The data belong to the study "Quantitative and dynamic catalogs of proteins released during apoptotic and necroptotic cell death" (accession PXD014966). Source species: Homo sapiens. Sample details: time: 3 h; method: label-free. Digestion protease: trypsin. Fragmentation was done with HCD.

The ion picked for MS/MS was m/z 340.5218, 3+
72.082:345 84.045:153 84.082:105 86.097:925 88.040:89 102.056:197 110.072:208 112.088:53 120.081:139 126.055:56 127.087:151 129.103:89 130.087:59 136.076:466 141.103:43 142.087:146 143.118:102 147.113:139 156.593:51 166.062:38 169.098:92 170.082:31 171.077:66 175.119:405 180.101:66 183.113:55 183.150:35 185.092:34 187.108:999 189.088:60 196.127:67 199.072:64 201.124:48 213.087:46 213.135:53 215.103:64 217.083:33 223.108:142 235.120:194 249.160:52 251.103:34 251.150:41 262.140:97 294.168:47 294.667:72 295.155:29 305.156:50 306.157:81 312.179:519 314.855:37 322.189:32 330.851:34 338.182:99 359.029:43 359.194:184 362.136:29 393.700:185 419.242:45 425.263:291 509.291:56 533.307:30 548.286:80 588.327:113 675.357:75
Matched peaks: 147.113 = y1, 262.140 = y2, 359.194 = y3, 180.101 = y3^2+, 235.120 = b2, 306.157 = b3, 419.242 = b4, 548.286 = b5, 129.103 = y1-H2O, 130.087 = y1-NH3, 322.189 = int. HAL, 84.045 = E-H2O immonium, 84.082 = K-NH3 immonium, 86.097 = L/I immonium, 88.040 = D immonium, 102.056 = E immonium, 110.072 = H immonium
Sequences that fit:
- PHALELPDK - probable, 90%
Modifications: none; Elemental formula: C46H74N12O14; Calculated monoisotopic mass: 1018.5447 Da; Taxon: Homo sapiens; Neutral mass: 1018.544 Da; Order taken from the database: P1-H2